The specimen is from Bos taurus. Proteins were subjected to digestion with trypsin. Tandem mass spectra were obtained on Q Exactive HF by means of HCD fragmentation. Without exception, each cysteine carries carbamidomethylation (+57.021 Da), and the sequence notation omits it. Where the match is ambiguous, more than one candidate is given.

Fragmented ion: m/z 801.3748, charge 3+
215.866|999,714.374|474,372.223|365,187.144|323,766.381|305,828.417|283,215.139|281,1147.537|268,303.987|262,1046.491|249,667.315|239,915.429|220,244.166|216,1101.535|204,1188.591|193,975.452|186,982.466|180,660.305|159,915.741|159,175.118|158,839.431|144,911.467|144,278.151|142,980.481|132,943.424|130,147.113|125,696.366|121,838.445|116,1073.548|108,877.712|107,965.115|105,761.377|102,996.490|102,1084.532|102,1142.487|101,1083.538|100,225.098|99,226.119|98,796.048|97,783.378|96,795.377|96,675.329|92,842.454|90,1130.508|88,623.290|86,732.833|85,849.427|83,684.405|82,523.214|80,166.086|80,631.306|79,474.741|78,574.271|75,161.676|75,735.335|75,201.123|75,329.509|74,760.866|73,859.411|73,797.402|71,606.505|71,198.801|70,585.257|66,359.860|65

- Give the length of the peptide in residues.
  Length: 21 residues.

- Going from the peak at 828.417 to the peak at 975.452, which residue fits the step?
  The step is 147.035; methionine (M) with oxidation has residue mass 147.035 and matches it.

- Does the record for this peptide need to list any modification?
  Yes, namely oxidation on M14.

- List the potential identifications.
  SHNSQLVTDCITAM(+15.99)NPDDVLR - 99%

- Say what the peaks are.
  714.37 y6 | 766.38 b7 | 828.42 y7 | 1147.54 y10 | 1046.49 y9 | 667.32 b6 | 975.45 y8 | 175.12 y1 | 696.37 y6-H2O | 1084.53 y10-CH4SO 13C | 1142.49 b10 | 1083.54 y10-CH4SO | 225.10 b2 | 1130.51 y10-NH3 | 574.27 y10(2+)

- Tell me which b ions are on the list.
  b2, b6, b7 and b10.